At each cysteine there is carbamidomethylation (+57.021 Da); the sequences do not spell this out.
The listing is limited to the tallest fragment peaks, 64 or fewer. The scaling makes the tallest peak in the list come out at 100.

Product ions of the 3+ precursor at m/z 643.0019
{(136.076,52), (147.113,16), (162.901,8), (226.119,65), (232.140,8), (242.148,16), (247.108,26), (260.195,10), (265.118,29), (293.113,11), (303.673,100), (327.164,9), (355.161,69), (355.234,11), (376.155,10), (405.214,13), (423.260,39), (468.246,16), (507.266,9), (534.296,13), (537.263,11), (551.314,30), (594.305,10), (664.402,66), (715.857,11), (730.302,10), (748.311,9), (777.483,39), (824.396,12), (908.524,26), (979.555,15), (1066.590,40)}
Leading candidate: EYTPQEISAMILQYLK
Assignment confidence: firm, 99%
Modifications: none
Intensity explained: 76%
Bonds covered: 11 of 15
Protein: Chaperone protein DnaK (dnaK, O06942)
Residues: 83-98
Measured neutral mass: 1925.984 Da
Stretches of unproven order: E1-Y2, T3-E6
Peak annotations:
{(136.076,52) (Y immonium), (147.113,16) (y1), (162.901,8) (none), (226.119,65) (internal PQ), (232.140,8) (none), (242.148,16) (internal LQ), (247.108,26) (none), (260.195,10) (y2), (265.118,29) (a2), (293.113,11) (b2), (303.673,100) (none), (327.164,9) (internal TPQ), (355.161,69) (internal PQE), (355.234,11) (internal ILQ), (376.155,10) (b3-H2O), (405.214,13) (internal LQY), (423.260,39) (y3), (468.246,16) (internal PQEI), (507.266,9) (none), (534.296,13) (y4-NH3), (537.263,11) (none), (551.314,30) (y4), (594.305,10) (none), (664.402,66) (y5), (715.857,11) (none), (730.302,10) (b6-H2O), (748.311,9) (b6), (777.483,39) (y6), (824.396,12) (none), (908.524,26) (y7), (979.555,15) (y8), (1066.590,40) (y9)}

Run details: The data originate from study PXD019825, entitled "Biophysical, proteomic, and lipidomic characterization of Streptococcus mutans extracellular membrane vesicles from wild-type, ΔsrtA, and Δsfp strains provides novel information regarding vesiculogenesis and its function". Sample species: Streptococcus mutans serotype C. Digestion protease: trypsin. Instrument for these spectra: Q Exactive HF.